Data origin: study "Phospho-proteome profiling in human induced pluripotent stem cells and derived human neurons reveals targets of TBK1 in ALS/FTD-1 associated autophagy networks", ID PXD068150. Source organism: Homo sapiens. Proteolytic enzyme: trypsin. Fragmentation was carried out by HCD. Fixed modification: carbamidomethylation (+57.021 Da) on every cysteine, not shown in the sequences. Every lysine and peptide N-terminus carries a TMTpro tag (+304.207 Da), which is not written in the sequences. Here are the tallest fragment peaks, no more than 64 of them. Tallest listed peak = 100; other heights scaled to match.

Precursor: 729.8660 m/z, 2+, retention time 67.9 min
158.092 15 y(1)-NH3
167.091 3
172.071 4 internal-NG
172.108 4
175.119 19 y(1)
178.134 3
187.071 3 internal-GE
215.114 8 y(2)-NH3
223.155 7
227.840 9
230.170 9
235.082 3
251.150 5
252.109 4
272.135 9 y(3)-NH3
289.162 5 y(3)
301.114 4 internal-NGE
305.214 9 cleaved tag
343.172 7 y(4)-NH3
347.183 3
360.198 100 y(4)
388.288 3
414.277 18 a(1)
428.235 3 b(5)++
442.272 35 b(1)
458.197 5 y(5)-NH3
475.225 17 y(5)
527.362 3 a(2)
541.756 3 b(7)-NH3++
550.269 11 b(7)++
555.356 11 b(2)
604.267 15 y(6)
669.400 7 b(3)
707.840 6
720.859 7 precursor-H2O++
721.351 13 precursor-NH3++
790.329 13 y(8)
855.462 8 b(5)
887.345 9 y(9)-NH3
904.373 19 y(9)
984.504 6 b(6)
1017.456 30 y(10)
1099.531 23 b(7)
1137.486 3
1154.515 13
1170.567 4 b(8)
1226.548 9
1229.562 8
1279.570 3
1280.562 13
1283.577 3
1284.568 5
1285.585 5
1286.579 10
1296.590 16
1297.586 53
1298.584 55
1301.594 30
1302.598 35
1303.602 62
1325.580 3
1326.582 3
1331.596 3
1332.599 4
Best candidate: HLNGEEDAGGR, probability 0.99
Calculated monoisotopic mass: 1457.7184 Da
Error: -0.6 ppm
Share of listed intensity explained: 53%
Protein match: DNA (cytosine-5)-methyltransferase 3B (DNMT3B, Q9UBC3)
Residues: 7-17
Protein's organism: Homo sapiens
Measured neutral mass: 1457.717 Da
Order not shown by the fragments: G4-E5